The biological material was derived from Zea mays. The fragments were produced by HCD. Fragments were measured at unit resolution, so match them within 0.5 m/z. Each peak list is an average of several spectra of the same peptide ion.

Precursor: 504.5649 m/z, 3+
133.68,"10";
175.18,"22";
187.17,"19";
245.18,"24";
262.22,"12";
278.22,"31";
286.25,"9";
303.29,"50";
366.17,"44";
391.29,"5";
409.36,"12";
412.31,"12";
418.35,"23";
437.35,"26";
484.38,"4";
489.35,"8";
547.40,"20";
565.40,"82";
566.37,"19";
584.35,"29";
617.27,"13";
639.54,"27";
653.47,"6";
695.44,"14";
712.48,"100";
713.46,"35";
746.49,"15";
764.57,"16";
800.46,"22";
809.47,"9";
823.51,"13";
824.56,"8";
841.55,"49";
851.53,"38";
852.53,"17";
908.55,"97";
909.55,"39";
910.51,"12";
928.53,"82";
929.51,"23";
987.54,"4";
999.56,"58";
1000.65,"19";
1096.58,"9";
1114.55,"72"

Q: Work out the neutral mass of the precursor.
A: 1510.673 Da, from (m/z − 1.00728) × 3.

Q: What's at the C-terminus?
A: K, lysine.

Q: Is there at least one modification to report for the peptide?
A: None to report.

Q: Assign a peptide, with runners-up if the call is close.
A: FSYDASEFFDRK
How sure: high
Alternative assignments: n/a

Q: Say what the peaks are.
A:
- y5, 712.48
- y7, 928.53
- y4, 565.40
- y9, 1114.55
- y8, 999.56
- y2, 303.29
- y6, 841.55
- y5 M+1, 713.46
- b5, 584.35
- y10 2+, 639.54
- y7 M+1, 929.51
- y3, 418.35
- b7, 800.46
- y4-H2O, 547.40
- y8 M+1, 1000.65
- y4 M+1, 566.37
- y5-NH3, 695.44
- y6-H2O, 823.51
- y6-H2O 2+, 412.31
- y9-H2O, 1096.58
- y2-NH3, 286.25
- y6-H2O M+1, 824.56
- b6-H2O, 653.47

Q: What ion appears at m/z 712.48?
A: Peak m/z 712.48 -> y5: the last 5 residues (FFDRK), charge 1+.

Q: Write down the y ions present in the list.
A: y2, y3, y4, y5, y6, y7, y8, y9 and y10.

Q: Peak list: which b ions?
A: b5 and b7.

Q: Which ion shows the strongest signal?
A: Peak m/z 712.48 -> y5: the last 5 residues (FFDRK), charge 1+.